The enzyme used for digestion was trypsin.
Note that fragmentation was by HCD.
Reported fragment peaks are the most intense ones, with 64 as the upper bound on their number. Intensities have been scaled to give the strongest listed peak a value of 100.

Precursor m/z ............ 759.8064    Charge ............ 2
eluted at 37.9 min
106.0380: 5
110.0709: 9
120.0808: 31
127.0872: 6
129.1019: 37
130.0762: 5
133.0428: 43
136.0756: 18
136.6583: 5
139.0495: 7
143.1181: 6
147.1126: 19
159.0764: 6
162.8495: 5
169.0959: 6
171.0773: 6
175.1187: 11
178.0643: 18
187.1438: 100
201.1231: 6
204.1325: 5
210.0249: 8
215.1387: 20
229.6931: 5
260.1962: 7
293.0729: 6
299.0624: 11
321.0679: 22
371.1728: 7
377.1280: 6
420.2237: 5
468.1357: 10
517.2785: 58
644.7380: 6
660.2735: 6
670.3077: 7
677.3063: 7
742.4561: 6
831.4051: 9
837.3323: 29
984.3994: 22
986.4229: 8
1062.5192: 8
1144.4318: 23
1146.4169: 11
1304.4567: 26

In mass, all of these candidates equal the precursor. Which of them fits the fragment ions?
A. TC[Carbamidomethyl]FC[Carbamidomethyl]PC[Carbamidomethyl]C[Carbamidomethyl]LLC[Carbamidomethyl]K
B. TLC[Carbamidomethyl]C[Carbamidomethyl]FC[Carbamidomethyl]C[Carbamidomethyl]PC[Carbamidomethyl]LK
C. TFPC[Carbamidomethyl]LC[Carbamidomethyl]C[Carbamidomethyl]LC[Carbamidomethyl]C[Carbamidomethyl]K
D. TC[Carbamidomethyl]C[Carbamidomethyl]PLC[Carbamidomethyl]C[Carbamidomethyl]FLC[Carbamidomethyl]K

The answer is B, TLC[Carbamidomethyl]C[Carbamidomethyl]FC[Carbamidomethyl]C[Carbamidomethyl]PC[Carbamidomethyl]LK.

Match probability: 99%
Ions assigned: 147.1126 -> y1, 260.1962 -> y2, 420.2237 -> y3, 517.2785 -> y4, 677.3063 -> y5, 837.3323 -> y6, 984.3994 -> y7, 1144.4318 -> y8, 1304.4567 -> y9, 215.1387 -> b2, 129.1019 -> y1-H2O, 660.2735 -> y5-NH3, 187.1438 -> a2, 293.0729 -> int. C[Carbamidomethyl]C[Carbamidomethyl]-CO, 321.0679 -> int. C[Carbamidomethyl]C[Carbamidomethyl], 371.1728 -> int. PC[Carbamidomethyl]L, 468.1357 -> int. C[Carbamidomethyl]C[Carbamidomethyl]F, 120.0808 -> imm. F, 133.0428 -> imm. C(cam)